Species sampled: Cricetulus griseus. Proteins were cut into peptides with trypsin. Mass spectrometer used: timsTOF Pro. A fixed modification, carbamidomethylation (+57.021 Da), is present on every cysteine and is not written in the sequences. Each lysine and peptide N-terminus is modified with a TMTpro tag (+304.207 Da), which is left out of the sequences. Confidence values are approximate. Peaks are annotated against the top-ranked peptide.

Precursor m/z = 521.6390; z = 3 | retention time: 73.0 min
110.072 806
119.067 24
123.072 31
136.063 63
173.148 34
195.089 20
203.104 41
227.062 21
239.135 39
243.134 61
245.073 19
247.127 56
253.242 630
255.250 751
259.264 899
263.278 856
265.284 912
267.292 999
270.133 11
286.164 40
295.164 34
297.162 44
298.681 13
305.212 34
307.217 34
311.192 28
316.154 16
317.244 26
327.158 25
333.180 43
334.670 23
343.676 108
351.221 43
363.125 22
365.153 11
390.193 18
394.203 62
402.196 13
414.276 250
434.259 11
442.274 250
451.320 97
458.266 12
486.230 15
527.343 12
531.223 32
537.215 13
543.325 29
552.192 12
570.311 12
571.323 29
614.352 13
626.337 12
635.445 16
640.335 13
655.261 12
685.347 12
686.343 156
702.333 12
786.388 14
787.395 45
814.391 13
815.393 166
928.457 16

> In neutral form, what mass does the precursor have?
It is 1561.895 Da, since (m/z − 1.00728) × 3 gives that value.

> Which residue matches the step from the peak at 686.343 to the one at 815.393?
The difference is 129.050, which corresponds to glutamate (E), residue mass 129.043.

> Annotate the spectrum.
- y1, 451.320
- y3, 635.445
- b1, 442.274
- b2, 571.323
- b2++, 286.164
- b3, 686.343
- b3++, 343.676
- b4, 815.393
- b5, 928.457
- b3-H2O++, 334.670
- a1, 414.276
- a2, 543.325
- a4, 787.395
- imm H, 110.072

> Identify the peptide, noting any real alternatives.
HEDELIAK (probable)

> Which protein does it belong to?
Myosin-9 (H671_2g5970, A0A061IEH1), residues 785 to 792; it is shared, with other genes numbering 2.

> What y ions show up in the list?
y1 and y3.